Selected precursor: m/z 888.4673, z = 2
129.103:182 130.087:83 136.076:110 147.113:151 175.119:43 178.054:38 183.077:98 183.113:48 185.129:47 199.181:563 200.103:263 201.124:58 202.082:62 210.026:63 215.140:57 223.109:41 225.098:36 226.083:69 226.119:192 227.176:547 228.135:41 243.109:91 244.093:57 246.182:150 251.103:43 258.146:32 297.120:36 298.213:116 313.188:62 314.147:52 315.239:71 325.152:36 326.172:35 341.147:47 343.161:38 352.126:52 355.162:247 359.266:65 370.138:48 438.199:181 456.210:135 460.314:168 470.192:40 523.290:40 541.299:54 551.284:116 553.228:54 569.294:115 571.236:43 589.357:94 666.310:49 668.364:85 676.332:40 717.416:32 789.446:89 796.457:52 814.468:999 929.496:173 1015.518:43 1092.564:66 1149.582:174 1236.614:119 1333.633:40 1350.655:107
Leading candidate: no reliable match

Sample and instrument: Protease for the digest: trypsin. Measured on Q Exactive (HCD).